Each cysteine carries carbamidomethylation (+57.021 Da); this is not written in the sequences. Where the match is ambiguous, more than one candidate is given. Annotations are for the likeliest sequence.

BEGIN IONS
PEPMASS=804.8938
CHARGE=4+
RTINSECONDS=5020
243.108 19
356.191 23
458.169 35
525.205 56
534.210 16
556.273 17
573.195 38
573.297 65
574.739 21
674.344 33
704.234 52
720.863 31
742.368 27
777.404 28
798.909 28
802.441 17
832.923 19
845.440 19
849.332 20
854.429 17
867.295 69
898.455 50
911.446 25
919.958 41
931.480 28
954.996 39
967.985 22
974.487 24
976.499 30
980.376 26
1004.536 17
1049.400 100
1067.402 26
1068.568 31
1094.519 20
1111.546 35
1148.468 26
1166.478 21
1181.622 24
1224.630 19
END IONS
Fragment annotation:
| m/z | ion |
|---|---|
| 573.30 | y5 |
| 674.34 | y6 +T |
| 845.44 | y7 +K[Carbamyl] |
| 974.49 | y8 +E |
| 1111.55 | y9 +H |
| 556.27 | y9++ |
| 1224.63 | y10 +L |
| 742.37 | y12++ +CV |
| 798.91 | y13++ +L |
| 919.96 | y15++ +NQ |
| 976.50 | y16++ +L |
| 704.23 | b6 |
| 867.30 | b7 +Y |
| 980.38 | b8 +L |
| 1067.40 | b9 +S |
| 1166.48 | b10 +V |
| 1094.52 | y9-NH3 |
| 854.43 | y14-NH3++ |
| 911.45 | y15-NH3++ |
| 967.99 | y16-NH3++ |
| 1049.40 | b9-H2O |
| 1148.47 | b10-H2O |
| 243.11 | internal NQ |
| 356.19 | internal LNQ |
| 458.17 | internal PCAE |
| 573.20 | internal PCAED |
ID: MPCAEDYLSVVLNQLCVLHEK[Carbamyl]TPVSDR, very likely
Mods: carbamylation on K21; Chemical formula: C137H222N38O45S3; Monoisotopic mass: 3215.5413 Da; Bond coverage: 15 of 26; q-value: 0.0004; Precursor neutral mass: 3215.546 Da; Residues whose order the peaks leave open: M1-D6, N13-Q14, C16-V17, P23-R27

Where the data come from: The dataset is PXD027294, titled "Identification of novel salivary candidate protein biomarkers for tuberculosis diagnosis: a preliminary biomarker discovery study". This sample is of Homo sapiens origin. Sample details: material: saliva. The protein sample was treated with trypsin for digestion. Recorded with HCD fragmentation (instrument: Q Exactive).